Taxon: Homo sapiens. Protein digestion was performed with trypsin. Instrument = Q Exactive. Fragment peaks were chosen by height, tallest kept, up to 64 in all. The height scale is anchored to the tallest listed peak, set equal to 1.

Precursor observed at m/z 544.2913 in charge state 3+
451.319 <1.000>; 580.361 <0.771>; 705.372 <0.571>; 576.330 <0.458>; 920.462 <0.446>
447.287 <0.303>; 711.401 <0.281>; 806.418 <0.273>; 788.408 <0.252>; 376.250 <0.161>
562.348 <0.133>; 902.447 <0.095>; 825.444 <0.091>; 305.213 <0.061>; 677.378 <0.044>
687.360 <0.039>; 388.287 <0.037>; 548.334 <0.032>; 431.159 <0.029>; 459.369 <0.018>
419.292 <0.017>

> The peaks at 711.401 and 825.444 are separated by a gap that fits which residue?
Here the gap is 114.043, a match for asparagine (N) with its residue mass of 114.043.

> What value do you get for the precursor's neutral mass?
Using (m/z − 1.00728) × 3, the mass is 1629.852 Da.

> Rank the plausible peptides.
(tmtpro)-AAEETNMEK(tmtpro) (99%)

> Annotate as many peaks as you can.
cleaved tag (305.213) | b1 (376.250) | a2 (419.292) | b2 (447.287) | y1 (451.319) | a3 (548.334) | y2-H2O (562.348) | b3 (576.330) | y2 (580.361) | a4 (677.378) | b4-H2O (687.360) | b4 (705.372) | y3 (711.401) | b5-H2O (788.408) | b5 (806.418) | y4 (825.444) | b6-H2O (902.447) | b6 (920.462)

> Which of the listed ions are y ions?
y1, y2, y3 and y4.

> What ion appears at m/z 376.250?
The ion at m/z 376.250 is b1, corresponding to the first residue (A), charge 1+.